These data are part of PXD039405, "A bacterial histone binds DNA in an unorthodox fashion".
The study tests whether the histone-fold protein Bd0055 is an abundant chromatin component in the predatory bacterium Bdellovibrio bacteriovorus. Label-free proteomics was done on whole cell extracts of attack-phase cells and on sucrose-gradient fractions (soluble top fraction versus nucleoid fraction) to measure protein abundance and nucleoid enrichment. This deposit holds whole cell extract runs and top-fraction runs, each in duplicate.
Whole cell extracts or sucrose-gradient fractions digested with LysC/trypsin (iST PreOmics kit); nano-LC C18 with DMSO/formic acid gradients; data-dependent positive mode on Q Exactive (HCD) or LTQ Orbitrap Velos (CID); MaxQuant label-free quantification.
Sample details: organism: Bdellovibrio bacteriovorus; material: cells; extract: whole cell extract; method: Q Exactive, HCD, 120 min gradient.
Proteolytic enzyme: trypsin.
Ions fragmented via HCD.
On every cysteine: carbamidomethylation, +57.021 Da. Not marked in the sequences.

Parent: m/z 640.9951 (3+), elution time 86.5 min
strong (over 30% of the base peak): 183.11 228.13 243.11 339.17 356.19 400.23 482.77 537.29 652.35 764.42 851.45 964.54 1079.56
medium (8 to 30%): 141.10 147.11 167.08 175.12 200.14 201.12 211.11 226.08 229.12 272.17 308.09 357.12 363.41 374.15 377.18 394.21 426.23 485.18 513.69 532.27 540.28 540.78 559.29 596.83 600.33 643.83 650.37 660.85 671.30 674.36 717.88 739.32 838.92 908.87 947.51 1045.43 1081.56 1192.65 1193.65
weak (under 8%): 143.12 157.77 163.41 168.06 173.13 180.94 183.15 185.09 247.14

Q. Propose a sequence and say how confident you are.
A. {"LNQMNQLDLSNLHQRP": 0.99}

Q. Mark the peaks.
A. y2 (272.17), y3 (400.23), y4 (537.29), y5 (650.37), y6 (764.42), y7 (851.45), y7^2 (426.23), y8 (964.54), y8^2 (482.77), y9 (1079.56), y9^2 (540.28), y10 (1192.65), y10^2 (596.83), y11^2 (660.85), y12^2 (717.88), b2 (228.13), b3 (356.19), y8-NH3 (947.51), y11-NH3^2 (652.35), y14-NH3^2 (838.92), b2-NH3 (211.11), b3-NH3 (339.17), a2 (200.14), LS-CO internal (173.13), LS-H2O internal (183.11), LS internal (201.12), LD internal (229.12), NQ internal (243.11), NQM internal (374.15), y9^2 iso1 (540.78), y10 iso1 (1193.65)

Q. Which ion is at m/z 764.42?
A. Peak at m/z 764.42, assigned y6: the last 6 residues (NLHQRP), charge 1+.

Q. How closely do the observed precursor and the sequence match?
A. Theoretical m/z 640.9951; mass error -0.1 ppm.

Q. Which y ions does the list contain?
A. y2, y3, y4, y5, y6, y7, y8, y9, y10, y11 and y12.